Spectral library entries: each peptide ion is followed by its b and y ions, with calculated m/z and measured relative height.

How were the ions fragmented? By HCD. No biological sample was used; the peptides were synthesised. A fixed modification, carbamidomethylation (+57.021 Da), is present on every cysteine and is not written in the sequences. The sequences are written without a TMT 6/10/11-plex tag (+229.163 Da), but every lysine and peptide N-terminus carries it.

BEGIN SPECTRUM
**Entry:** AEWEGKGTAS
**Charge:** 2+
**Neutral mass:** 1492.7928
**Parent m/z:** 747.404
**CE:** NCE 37
Peak	m/z	Intensität	Zuordnung
1	301.207	460	b1
2	430.250	999	b2
3	580.329	330	b6^2
4	608.840	230	b7^2
5	616.329	410	b3
6	659.364	529	b8^2
7	692.414	190	y5
8	694.882	509	b9^2
9	745.372	849	b4
10	749.435	869	y6
11	802.393	250	b5
12	878.478	410	y7
13	1064.557	500	y8
14	1193.600	340	y9
END SPECTRUM

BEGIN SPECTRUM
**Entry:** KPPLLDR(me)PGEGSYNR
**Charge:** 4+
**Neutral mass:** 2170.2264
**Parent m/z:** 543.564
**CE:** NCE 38
Peak	m/z	Intensität	Zuordnung
1	175.119	370	y1
2	289.162	30	y2
3	294.218	999	b1^2
4	342.744	110	b2^2
5	391.270	20	b3^2
6	431.620	110	b7^3
7	440.201	180	y8^2
8	447.812	230	b4^2
9	452.225	30	y3
10	482.978	10	b9^3
11	496.592	30	y13^3
12	504.355	110	b5^2
13	525.260	440	y9^2
14	528.943	190	y14^3
15	544.999	70	b11^3
16	561.868	360	b6^2
17	574.010	240	b12^3
18	582.773	30	y10^2
19	587.428	260	b1
20	596.279	230	y5
21	628.365	100	b13^3
22	639.315	120	y11^2
23	666.379	250	b14^3
24	695.857	100	y12^2
25	725.321	60	y6
26	744.384	380	y13^2
27	782.343	140	y7
28	792.910	959	y14^2
29	860.512	40	b12^2
30	879.396	310	y8
END SPECTRUM

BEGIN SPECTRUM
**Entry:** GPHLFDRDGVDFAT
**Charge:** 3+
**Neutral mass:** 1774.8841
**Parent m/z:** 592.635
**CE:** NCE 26
Peak	m/z	Intensität	Zuordnung
1	120.066	719	y1
2	191.103	300	y2
3	261.155	280	b3^2
4	287.192	10	b1
5	317.697	200	b4^2
6	338.171	30	y3
7	384.244	20	b2
8	391.232	30	b5^2
9	448.745	20	b6^2
10	521.303	150	b3
11	526.796	20	b7^2
12	584.309	70	b8^2
13	612.820	20	b9^2
14	662.354	110	b10^2
15	719.867	999	b11^2
16	793.402	899	b12^2
17	828.920	619	b13^2
18	896.483	10	b6
19	995.443	10	y9
20	1142.511	40	y10
21	1255.595	10	y11
END SPECTRUM